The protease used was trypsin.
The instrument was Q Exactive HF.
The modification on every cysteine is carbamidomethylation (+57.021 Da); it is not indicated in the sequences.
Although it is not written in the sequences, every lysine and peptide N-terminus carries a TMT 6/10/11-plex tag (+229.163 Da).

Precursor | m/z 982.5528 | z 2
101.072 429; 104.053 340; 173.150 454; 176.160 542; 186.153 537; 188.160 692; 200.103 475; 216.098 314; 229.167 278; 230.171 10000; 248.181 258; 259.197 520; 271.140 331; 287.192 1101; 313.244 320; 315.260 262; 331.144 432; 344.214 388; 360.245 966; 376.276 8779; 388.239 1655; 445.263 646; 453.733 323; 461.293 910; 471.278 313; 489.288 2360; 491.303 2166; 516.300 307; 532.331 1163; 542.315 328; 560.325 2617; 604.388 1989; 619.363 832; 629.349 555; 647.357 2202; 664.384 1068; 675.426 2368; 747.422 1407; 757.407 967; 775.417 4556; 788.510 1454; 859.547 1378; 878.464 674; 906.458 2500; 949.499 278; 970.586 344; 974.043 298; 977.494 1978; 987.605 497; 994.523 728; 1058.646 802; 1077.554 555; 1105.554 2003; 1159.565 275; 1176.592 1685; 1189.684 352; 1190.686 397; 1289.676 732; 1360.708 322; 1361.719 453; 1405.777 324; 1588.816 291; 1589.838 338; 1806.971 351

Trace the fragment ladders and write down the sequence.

The precursor has m/z 982.5528 and charge 2+, which gives a neutral mass of 1963.091 Da.

From the C-terminus, the y series, with water plus one proton (19.018) as its origin:
y1 376.276: +357.258 = K(+229.16)
y2 491.303: +115.027 = D
y3 604.388: +113.085 = L/I
y4 675.426: +71.038 = A
y5 788.510: +113.084 = L/I
y6 859.547: +71.037 = A
y7 987.605: +128.058 = Q
y8 1058.646: +71.041 = A
y9 1189.684: +131.038 = M
MH+ exceeds the last y ion by 774.41, corresponding to a stretch of undetermined residues

Start at 1.007 (a proton) and follow the b series from the N-terminus:
b1 287.192: +286.185 = G with the terminal +229.16
b2 388.239: +101.047 = T
b3 489.288: +101.049 = T
b4 560.325: +71.037 = A
b5 647.357: +87.032 = S
b6 775.417: +128.060 = Q
b7 906.458: +131.041 = M
b8 977.494: +71.036 = A
b9 1105.554: +128.060 = Q
b10 1176.592: +71.038 = A
b11 1289.676: +113.084 = L/I
b12 1360.708: +71.032 = A
b14 1588.816: +228.108 = a gap, perhaps D + L/I, or E + V, or M + P
Interval from the last b ion to the full peptide (MH+ less H2O): 357.27 = K(+229.16)

Matched to GTTASQMAQALALDK, 1963.081 Da calc. Telling L from I takes more than these masses.

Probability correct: 99%
Ion assignments:
- 376.28: y1+
- 491.30: y2+
- 604.39: y3+
- 675.43: y4+
- 788.51: y5+
- 859.55: y6+
- 987.61: y7+
- 1058.65: y8+
- 1189.68: y9+
- 287.19: b1+
- 388.24: b2+
- 489.29: b3+
- 560.33: b4+
- 647.36: b5+
- 775.42: b6+
- 906.46: b7+
- 977.49: b8+
- 1105.55: b9+
- 1176.59: b10+
- 1289.68: b11+
- 1360.71: b12+
- 1588.82: b14+
- 970.59: y7-NH3+
- 471.28: b3-H2O+
- 542.32: b4-H2O+
- 629.35: b5-H2O+
- 757.41: b6-H2O+
- 1159.57: b10-NH3+
- 259.20: a1+
- 360.25: a2+
- 461.29: a3+
- 532.33: a4+
- 619.36: a5+
- 747.42: a6+
- 878.46: a7+
- 949.50: a8+
- 1077.55: a9+
- 974.04: p-NH3++
- 200.10: internal-AQ
- 216.10: internal-SQ
- 271.14: internal-AQA
- 331.14: internal-QMA
- 101.07: immonium Q
- 104.05: immonium M
- 230.17: cleaved tag
- 1190.69: y9+ isotope
- 1361.72: b12+ isotope